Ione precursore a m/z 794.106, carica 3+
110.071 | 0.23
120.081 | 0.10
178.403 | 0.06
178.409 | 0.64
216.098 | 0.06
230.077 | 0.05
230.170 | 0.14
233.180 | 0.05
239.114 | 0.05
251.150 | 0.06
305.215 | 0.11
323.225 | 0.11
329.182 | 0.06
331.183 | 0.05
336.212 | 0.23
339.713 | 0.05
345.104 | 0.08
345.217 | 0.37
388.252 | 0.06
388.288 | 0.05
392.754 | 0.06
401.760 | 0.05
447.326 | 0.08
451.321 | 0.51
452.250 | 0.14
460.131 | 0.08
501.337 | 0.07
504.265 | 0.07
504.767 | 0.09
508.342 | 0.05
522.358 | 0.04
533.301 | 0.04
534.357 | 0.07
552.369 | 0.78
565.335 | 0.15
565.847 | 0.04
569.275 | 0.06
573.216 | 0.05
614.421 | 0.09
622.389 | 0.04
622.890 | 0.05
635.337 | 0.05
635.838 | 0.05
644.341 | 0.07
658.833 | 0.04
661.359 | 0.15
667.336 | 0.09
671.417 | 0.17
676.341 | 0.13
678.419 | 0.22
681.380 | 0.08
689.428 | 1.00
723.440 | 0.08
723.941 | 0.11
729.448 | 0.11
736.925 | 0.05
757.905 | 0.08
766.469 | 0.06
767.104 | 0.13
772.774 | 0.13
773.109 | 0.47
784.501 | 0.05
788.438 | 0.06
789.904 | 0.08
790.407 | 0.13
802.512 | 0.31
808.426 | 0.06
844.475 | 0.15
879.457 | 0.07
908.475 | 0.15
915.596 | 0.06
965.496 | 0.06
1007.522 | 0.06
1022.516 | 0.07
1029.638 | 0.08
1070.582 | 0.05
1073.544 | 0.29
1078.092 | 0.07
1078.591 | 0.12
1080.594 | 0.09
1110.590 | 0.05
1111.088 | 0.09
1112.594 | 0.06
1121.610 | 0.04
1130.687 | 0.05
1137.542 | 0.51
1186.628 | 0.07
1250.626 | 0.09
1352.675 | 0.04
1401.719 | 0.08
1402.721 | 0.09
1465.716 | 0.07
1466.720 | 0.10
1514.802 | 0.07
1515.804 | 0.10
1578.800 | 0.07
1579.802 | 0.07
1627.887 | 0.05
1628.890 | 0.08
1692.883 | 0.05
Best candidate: [+304.2071]-M[+15.9949]ILDDGGDLTNLIHTK[+304.2071] (99%)
Mods: a TMTpro tag on the N-terminus, oxidation on M1 and a TMTpro tag on K16; Elemental formula: C91[13C]14H176N22[15N]4O33S; Calculated mass: 2379.2965 Da; Cleavages seen: 14 of 15; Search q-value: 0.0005; Organism: Homo sapiens; Specificity: one end was not made by the enzyme; Order not shown by the fragments: none
Peak annotations: 110.07 Imm-H, 216.10 internal TN, 230.08 internal DGG, 239.11 internal HT, 251.15 internal IH, 305.22 intact tag, 329.18 internal LTN, 336.21 y3-H2O^2, 345.10 internal DDGG, 345.22 y3^2, 392.75 y4-H2O^2, 401.76 y4^2, 451.32 y1, 452.25 b1, 501.34 b2-CH4SO, 534.36 y2-H2O, 552.37 y2, 565.34 b2, 565.85 y7^2, 614.42 b3-CH4SO, 622.39 y8^2, 622.89 y8^2 iso1, 671.42 y3-H2O, 678.42 b3, 689.43 y3, 729.45 b4-CH4SO, 736.93 y11^2, 772.77 precursor-CH4SO^3, 784.50 y4-H2O, 788.44 precursor-NH3^3, 802.51 y4, 844.48 b5-CH4SO, 908.48 b5, 915.60 y5, 965.50 b6, 1022.52 b7, 1029.64 y6, 1073.54 b8-CH4SO, 1130.69 y7, 1137.54 b8, 1186.63 b9-CH4SO, 1250.63 b9, 1401.72 b11-CH4SO, 1402.72 b11-CH4SO iso1, 1465.72 b11, 1466.72 b11 iso1, 1514.80 b12-CH4SO, 1515.80 b12-CH4SO iso1, 1578.80 b12, 1579.80 b12 iso1, 1627.89 b13-CH4SO, 1628.89 b13-CH4SO iso1

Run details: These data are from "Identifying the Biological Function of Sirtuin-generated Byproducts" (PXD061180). This sample is of Homo sapiens origin. Conditions of this sample: strain: HCT116; material: cell lysate; extract: soluble fraction after 48-58 °C heat gradient; multiplexed treatments: water control, O-acetyl-ADP-ribose, ADP-ribose, nicotinamide, NAD, AMP (1 mM each). For digestion, trypsin was used. Peptides were fragmented with HCD and the spectra were recorded on Orbitrap Fusion Lumos.